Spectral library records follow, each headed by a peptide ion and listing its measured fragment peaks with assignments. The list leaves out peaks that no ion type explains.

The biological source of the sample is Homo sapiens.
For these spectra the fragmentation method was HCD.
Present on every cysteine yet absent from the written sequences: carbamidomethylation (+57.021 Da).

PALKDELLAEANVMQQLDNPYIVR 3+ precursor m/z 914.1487
<peaks>
101.071   45% immonium Q
102.056   32% immonium E
104.053   28% immonium M
136.076   86% immonium Y
175.119   86% y1
274.188   51% y2
540.800   32% b10(2+)
576.318   33% b11(2+)
633.341   52% b12(2+)
647.388   63% y5
682.878   36% b13(2+)
761.431   73% y6
767.430   25% b7
876.456   100% y7
880.520   31% b8
951.551   41% b9
989.543   87% y8
1100.579   88% y9-NH3
1117.602   63% y9
1228.638   52% y10-NH3
1245.658   68% y10
1376.700   71% y11
</peaks>
Confidence in the match: 0.98

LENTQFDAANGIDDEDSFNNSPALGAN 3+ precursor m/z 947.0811
<peaks>
120.081   5% immonium F
133.061   100% y1
169.097   11% PA internal
171.113   5% GI internal
187.071   13% y2-NH3
204.098   25% y2
242.150   11% ALG internal
243.133   8% b2
256.129   4% SPA internal
261.119   29% y3
282.180   4% PAL internal
357.177   13% b3
360.103   6% DDE internal
374.202   24% y4
410.238   4% PALGA internal
440.214   4% b4-H2O
458.226   11% b4
542.293   44% y6
568.272   4% b5-H2O
586.281   15% b5
629.324   13% y7
715.336   4% b6-H2O
733.349   10% b6
848.377   14% b7
902.383   11% b8-NH3
919.409   10% b8
972.444   4% b9-H2O
990.457   5% b9
1161.508   13% b11
</peaks>
Confidence in the match: 0.99